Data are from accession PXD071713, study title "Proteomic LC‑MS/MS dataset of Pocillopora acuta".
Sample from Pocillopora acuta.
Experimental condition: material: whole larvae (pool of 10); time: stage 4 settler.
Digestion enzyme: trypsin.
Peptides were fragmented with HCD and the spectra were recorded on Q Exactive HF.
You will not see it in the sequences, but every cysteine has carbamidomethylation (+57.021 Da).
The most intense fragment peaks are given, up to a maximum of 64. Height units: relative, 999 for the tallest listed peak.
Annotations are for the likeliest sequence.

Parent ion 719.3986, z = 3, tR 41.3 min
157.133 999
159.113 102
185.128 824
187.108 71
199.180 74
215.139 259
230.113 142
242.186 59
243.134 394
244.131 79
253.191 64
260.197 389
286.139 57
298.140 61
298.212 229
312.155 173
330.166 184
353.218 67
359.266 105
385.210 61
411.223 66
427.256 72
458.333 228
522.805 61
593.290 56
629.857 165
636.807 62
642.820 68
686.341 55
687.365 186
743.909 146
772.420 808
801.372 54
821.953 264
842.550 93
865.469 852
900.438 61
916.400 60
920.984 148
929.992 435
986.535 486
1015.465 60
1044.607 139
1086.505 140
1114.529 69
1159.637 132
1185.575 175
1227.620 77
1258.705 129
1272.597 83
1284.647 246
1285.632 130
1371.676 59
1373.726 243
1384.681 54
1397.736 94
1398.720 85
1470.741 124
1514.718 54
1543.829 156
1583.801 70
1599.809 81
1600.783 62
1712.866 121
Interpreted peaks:
ion	m/z
y2	260.20
y3	359.27
y4	458.33
y7	842.55
y9	1044.61
y9++	522.81
y10	1159.64
y11	1258.71
y11++	629.86
y12	1373.73
y12++	687.37
y13++	743.91
y14	1543.83
y14++	772.42
y15++	821.95
y16++	865.47
y17++	929.99
y18++	986.54
b2	185.13
b3	298.21
b4	427.26
b14	1470.74
y2-H2O	242.19
y17-H2O++	920.98
a2	157.13
internal-SV-CO	159.11
internal-SV	187.11
internal-LE-CO	215.14
internal-LE	243.13
internal-SVG	244.13
internal-GID	286.14
internal-LES-H2O	312.16
internal-LES	330.17
internal-VGID	385.21
Peptide: AILESVGIDVDSDRLDVVIK
Assignment confidence: secure, 99%
Not ruled out: none found
Modified residues: none; Formula: C94H162N24O33; Bonds covered: 15 of 19; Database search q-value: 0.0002; From protein: Large ribosomal subunit protein P2 (pdam_00016913, A0A3M6UKY9)